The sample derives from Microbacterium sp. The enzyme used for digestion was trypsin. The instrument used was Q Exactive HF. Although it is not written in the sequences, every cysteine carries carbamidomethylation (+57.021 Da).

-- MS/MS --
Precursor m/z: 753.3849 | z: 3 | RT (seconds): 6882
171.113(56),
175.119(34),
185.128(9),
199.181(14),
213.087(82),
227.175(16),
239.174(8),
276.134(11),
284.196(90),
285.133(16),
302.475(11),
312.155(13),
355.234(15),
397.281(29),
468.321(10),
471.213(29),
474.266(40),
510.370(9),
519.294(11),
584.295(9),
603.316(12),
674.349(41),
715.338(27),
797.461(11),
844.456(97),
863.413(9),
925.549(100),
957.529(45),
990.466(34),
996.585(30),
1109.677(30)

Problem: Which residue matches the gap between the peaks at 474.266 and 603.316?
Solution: The spacing comes out at 129.050. That corresponds to glutamate (E), residue mass 129.043.

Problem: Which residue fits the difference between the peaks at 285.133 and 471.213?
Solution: Observed 186.080, residue mass 186.079, matched to tryptophan (W).

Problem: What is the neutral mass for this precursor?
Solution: 2257.133 Da [(m/z − 1.00728) × 3].

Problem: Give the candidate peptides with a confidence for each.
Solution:
1. FHWIMFQPDVIGLAEGIER, probability 99%

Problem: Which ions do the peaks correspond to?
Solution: int IG 171.113; y1 175.119; int LA 185.128; int PD 213.087; int FQ 276.134; int IGL 284.196; b2 285.133; int PDV 312.155; int IGLA 355.234; b3 471.213; y4 474.266; b4 584.295; y5 603.316; y6 674.349; b5 715.338; y8 844.456; y9 957.529; b7 990.466

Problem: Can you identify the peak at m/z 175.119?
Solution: m/z 175.119 = y1; the last residue (R), charge 1+.